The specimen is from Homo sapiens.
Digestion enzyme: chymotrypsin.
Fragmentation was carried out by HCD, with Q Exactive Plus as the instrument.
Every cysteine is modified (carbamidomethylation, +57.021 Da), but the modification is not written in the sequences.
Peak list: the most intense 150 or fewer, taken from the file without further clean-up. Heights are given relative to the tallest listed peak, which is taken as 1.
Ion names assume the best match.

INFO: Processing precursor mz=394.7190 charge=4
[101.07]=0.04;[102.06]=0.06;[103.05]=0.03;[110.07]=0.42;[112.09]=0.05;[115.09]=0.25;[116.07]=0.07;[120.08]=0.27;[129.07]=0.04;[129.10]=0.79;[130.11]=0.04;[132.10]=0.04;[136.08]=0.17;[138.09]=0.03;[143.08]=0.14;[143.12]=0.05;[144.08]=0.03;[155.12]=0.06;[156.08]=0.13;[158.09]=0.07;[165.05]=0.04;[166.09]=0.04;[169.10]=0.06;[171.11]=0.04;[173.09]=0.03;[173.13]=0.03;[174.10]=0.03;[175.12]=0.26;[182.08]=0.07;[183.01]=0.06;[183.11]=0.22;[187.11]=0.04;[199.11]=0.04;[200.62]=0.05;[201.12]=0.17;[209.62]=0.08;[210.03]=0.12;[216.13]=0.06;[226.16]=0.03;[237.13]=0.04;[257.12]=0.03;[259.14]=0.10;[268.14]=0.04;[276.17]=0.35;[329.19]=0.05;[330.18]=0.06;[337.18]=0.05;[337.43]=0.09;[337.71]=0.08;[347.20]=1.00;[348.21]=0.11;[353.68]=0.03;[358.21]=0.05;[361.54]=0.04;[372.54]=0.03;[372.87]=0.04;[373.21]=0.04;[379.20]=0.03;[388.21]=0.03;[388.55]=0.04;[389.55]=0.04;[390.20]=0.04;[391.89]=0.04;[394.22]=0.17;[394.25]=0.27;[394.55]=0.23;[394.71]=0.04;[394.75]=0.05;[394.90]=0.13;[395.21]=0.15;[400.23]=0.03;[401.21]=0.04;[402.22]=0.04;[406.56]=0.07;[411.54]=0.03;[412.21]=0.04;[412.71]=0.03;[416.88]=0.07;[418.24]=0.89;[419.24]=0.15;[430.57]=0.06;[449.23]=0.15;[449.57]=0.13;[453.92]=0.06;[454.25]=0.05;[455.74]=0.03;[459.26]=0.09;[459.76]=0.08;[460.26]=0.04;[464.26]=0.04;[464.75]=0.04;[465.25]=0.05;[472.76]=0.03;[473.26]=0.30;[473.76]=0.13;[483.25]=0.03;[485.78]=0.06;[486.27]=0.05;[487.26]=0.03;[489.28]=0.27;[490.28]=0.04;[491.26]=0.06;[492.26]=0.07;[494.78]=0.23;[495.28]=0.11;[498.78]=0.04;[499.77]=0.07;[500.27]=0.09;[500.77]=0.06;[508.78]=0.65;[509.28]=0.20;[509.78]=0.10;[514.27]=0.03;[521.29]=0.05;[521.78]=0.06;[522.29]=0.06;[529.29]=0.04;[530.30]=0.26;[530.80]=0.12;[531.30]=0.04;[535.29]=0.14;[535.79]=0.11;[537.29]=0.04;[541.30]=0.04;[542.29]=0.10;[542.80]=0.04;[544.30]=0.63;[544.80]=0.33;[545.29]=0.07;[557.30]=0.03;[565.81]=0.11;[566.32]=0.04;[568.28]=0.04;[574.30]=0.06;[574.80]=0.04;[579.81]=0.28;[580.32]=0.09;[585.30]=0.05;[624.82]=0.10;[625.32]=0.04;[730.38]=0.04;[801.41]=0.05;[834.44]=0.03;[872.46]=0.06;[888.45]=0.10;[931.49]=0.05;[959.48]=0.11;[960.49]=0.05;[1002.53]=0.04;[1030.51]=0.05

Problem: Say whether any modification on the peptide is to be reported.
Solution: No, none to report.

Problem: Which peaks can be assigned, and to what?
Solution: Q immonium = 101.07 | R-NH3 immonium = 112.09 | b3-H2O 2+ = 143.08 | y1-NH3 = 158.09 | internal AT = 173.09 | internal SI-CO = 173.13 | y3 2+ = 174.10 | y1 = 175.12 | internal SI-H2O = 183.11 | b2-NH3 = 199.11 | y4-H2O 2+ = 200.62 | internal SI = 201.12 | y4 2+ = 209.62 | b2 = 216.13 | y2-NH3 = 259.14 | y2 = 276.17 | y3-H2O = 329.19 | y3-NH3 = 330.18 | y3 = 347.20 | y3 13C = 348.21 | y4-H2O = 400.23 | y4-NH3 = 401.21 | y4 = 418.24 | y4 13C = 419.24 | b9-H2O 2+ = 464.26 | y10-NH3 2+ = 464.75 | b9 2+ = 473.26 | b9 2+ 13C = 473.76 | y15 3+ = 483.25 | y5 = 489.28 | y5 13C = 490.28 | b10-H2O 2+ = 499.77 | b10-NH3 2+ = 500.27 | b10-NH3 2+ 13C = 500.77 | b10 2+ = 508.78 | b10 2+ 13C = 509.28 | b10 2+ 13C2 = 509.78 | b11-H2O 2+ = 535.29 | b11-H2O 2+ 13C = 535.79 | y11 2+ = 537.29 | b11 2+ = 544.30 | b11 2+ 13C = 544.80 | b11 2+ 13C2 = 545.29 | b12 2+ = 579.81 | b12 2+ 13C = 580.32

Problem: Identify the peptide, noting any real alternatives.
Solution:
- KSSSIQRSAAAAAATR, probability 99%

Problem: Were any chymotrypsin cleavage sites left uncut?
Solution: No missed sites.

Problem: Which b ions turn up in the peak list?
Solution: b2, b9, b10, b11 and b12.

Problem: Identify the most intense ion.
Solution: The annotation at m/z 347.20 is y3, which stands for the last 3 residues (ATR), charge 1+.

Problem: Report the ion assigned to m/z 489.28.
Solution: What appears at m/z 489.28 is y5, namely the last 5 residues (AAATR), charge 1+.